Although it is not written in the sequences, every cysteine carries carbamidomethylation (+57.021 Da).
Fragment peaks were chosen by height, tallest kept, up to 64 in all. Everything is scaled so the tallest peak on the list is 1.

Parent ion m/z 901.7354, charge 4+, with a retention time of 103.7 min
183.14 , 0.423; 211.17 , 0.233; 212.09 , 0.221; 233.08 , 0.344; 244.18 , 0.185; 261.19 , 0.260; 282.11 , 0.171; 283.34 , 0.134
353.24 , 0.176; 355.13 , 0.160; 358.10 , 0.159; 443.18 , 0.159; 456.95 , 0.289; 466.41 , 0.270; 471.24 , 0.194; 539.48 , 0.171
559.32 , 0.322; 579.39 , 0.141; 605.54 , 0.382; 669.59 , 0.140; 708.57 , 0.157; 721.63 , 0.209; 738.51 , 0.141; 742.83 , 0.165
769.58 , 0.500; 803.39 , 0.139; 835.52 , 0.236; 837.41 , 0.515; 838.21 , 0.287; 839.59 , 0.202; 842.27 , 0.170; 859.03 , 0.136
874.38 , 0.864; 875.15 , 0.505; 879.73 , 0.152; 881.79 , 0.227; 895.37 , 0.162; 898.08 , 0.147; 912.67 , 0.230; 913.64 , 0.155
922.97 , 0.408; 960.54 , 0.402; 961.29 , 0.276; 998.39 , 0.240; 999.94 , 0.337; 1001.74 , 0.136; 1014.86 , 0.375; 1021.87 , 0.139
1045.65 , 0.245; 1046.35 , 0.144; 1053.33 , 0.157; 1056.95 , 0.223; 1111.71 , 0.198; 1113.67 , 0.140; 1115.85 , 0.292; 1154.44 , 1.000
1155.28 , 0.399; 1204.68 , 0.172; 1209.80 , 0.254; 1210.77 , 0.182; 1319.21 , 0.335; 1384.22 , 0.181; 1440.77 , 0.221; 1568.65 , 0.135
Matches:
1) MEPIAALLEDDVPVIHLPSPEKPLSPPIVAMER [fairly confident]
Precursor mass error: +0.9 ppm | Matched intensity: 41% | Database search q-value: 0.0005 | Observed mass: 3602.912 Da
Marked peaks: [(605.54, "y5"), (912.67, "y8"), (456.95, "y8²⁺"), (1209.80, "y11"), (669.59, "y12²⁺"), (874.38, "y16²⁺"), (999.94, "y18²⁺"), (1154.44, "y21²⁺"), (1319.21, "y24²⁺"), (879.73, "y24³⁺"), (922.97, "y25³⁺"), (960.54, "y26³⁺"), (1045.65, "y29³⁺"), (261.19, "b2"), (358.10, "b3"), (471.24, "b4"), (839.59, "b8"), (708.57, "b7-H2O"), (233.08, "a2"), (913.64, "y8 13C"), (1210.77, "y11 13C")]

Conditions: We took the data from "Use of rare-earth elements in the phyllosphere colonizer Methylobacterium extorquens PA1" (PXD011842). This sample is of Methylorubrum extorquens PA1 origin. The sample: strain: PA1; material: bacterial cells. The enzyme used for digestion was trypsin. Instrument and fragmentation method: Orbitrap Fusion, HCD. MS2 resolution: low (0.5 m/z tolerance).